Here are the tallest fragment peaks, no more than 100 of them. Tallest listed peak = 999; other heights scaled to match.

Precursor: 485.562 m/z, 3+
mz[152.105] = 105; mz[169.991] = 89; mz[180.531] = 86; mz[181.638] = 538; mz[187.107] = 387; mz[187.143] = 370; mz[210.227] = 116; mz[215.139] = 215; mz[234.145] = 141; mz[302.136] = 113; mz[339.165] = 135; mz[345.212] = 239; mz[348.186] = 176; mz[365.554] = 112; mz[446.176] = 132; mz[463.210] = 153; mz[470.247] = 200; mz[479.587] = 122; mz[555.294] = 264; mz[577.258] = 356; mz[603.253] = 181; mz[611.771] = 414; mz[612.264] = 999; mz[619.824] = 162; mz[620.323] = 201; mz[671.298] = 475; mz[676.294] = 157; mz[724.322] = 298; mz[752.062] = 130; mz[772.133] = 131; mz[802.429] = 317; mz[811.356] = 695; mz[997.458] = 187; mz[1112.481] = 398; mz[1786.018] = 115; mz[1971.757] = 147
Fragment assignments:
a2: 187.14
b2: 215.14
y2: 234.15
int DK[+58.0055]: 302.14
y3: 348.19
y4: 463.21
y5: 577.26
y10-H2O 2+: 611.77
y10-NH3 2+: 612.26
y11 2+: 671.30
y6: 724.32
y7: 811.36
y8: 997.46
y9: 1112.48
Top candidate: LTQDK[+58.0055]SFNDNSK, 0.75
Observed mass: 1453.664 Da

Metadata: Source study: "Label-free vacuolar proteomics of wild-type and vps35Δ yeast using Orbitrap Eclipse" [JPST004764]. The sample was sourced from Saccharomyces cerevisiae. The digest was prepared with trypsin. Instrument: Orbitrap Eclipse, HCD.